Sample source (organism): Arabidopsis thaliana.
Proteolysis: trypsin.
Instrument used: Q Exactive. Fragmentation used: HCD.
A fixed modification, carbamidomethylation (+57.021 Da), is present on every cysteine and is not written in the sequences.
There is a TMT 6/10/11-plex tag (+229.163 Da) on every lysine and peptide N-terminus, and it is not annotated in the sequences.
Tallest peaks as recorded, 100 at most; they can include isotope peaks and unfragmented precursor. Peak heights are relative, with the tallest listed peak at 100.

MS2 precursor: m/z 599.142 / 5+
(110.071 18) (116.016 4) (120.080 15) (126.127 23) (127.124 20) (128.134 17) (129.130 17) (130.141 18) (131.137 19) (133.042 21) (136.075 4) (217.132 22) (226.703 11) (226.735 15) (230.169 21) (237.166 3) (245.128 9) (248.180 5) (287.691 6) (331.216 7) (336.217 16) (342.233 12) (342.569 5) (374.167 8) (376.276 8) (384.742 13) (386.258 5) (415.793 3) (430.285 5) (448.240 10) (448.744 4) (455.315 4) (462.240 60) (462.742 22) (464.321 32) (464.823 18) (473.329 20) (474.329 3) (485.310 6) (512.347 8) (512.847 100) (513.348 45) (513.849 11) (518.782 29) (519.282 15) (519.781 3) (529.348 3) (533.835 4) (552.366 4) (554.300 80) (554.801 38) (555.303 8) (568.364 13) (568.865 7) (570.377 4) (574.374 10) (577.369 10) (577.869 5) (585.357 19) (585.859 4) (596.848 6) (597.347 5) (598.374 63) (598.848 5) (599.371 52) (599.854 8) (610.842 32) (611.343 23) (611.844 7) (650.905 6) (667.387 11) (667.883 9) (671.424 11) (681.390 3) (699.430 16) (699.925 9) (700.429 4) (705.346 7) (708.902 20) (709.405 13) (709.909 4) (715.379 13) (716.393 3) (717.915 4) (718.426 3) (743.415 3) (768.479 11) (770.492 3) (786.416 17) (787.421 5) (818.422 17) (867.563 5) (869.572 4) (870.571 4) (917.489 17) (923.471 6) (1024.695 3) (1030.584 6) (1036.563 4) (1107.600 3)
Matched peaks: 376.276 (y1) | 473.329 (y2) | 237.166 (y2^2+) | 415.793 (y3^2+) | 464.321 (y4^2+) | 1024.695 (y5) | 512.847 (y5^2+) | 342.233 (y5^3+) | 577.369 (y6^2+) | 650.905 (y7^2+) | 699.430 (y8^2+) | 715.379 (b4) | 786.416 (b5) | 923.471 (b6) | 462.240 (b6^2+) | 1036.563 (b7) | 518.782 (b7^2+) | 1107.600 (b8) | 554.300 (b8^2+) | 610.842 (b9^2+) | 667.387 (b10^2+) | 717.915 (b11^2+) | 455.315 (y2-H2O) | 568.364 (y6-H2O^2+) | 708.902 (b11-H2O^2+) | 217.132 (int PF-CO) | 245.128 (int PF) | 374.167 (int PFE) | 552.366 (int PPK) | 110.071 (immonium H) | 120.080 (immonium F) | 133.042 (immonium C(cam)) | 230.169 (cleaved tag) | 126.127 (tag reporter) | 127.124 (tag reporter) | 128.134 (tag reporter) | 129.130 (tag reporter) | 130.141 (tag reporter) | 131.137 (tag reporter) | 342.569 (y5^3+ isotope) | 462.742 (b6^2+ isotope) | 464.823 (y4^2+ isotope) | 474.329 (y2 isotope) | 513.348 (y5^2+ isotope) | 513.849 (y5^2+ 2nd isotope) | 519.282 (b7^2+ isotope) | 519.781 (b7^2+ 2nd isotope) | 554.801 (b8^2+ isotope) | 555.303 (b8^2+ 2nd isotope) | 568.865 (y6-H2O^2+ isotope) | 577.869 (y6^2+ isotope) | 611.343 (b9^2+ isotope) | 611.844 (b9^2+ 2nd isotope) | 667.883 (b10^2+ isotope) | 699.925 (y8^2+ isotope) | 700.429 (y8^2+ 2nd isotope) | 709.405 (b11-H2O^2+ isotope) | 709.909 (b11-H2O^2+ 2nd isotope) | 716.393 (b4 isotope) | 718.426 (b11^2+ isotope) | 787.421 (b5 isotope)
Best candidate: QIEDAHIAILTCPFEPPKPK - confident
Monoisotopic mass: 2990.6872 Da; Intensity explained: 72%; Precursor neutral mass: 2990.674 Da; Order not fixed by the main ion series: Q1-D4
Likely co-fragmented peptide: LDSCLVIPPPTK, charge 3, m/z 600.02; its peaks: 574.374 (y3) | 671.424 (y4) | 705.346 (b4) | 768.479 (y5) | 818.422 (b5) | 917.489 (b6) | 1030.584 (b7)